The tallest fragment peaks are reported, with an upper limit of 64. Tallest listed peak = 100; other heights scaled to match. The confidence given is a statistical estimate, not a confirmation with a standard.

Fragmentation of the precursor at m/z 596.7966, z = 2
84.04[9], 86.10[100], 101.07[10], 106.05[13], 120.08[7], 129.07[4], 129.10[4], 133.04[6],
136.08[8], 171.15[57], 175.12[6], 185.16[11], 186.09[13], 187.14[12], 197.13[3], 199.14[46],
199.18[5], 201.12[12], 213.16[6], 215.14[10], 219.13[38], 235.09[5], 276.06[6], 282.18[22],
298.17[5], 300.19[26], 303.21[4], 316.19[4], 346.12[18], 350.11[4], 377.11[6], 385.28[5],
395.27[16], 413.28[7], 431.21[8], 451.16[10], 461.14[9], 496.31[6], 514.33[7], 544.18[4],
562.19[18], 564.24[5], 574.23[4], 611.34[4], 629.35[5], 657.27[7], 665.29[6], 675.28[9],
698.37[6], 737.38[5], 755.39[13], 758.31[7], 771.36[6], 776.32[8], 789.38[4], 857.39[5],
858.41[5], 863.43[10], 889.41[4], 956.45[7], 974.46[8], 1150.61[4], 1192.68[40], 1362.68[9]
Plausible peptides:
- VVTITDC[+57.0215]GQLS | 99%
Elemental formula: C49H85N13O19S
Monoisotopic mass: 1191.5805 Da
Bonds covered: 8 of 10
Protein match: Peptidyl-prolyl cis-trans isomerase CYP18-4 (CYP18-4, Q42406)
Taxon: Arabidopsis thaliana
Measured neutral mass: 1191.579 Da
Stretches of unproven order: G8-Q9
What each peak is:
Q-NH3 immonium 84.04
L/I immonium 86.10
Q immonium 101.07
y1 106.05
C(cam) immonium 133.04
a2 171.15
internal GQ 186.09
internal TI-CO 187.14
internal TI-H2O 197.13
b2 199.14
y2-H2O 201.12
internal TI 215.14
y2 219.13
internal DC[+57.0215] 276.06
b3-H2O 282.18
internal TIT-H2O 298.17
b3 300.19
internal TIT 316.19
internal C[+57.0215]GQ 346.12
internal TDC[+57.0215] 377.11
a4 385.28
b4-H2O 395.27
b4 413.28
internal TITD 431.21
internal DC[+57.0215]GQ 461.14
b5-H2O 496.31
b5 514.33
y5 564.24
b6-H2O 611.34
b6 629.35
b7-H2O 771.36
b7 789.38
b9-H2O 956.45
b9 974.46

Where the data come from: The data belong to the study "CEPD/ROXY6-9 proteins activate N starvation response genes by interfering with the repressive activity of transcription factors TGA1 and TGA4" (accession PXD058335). Organism(s): Arabidopsis thaliana. Sample details: strain: Col-0; material: root; treatment: biotin 150 µM, 1 h; extract: streptavidin pull-down of biotinylated proteins. The enzyme used for digestion was trypsin. The spectra were recorded on Q Exactive HF. Fragments with a clear isotope pattern were recalculated as singly charged ions.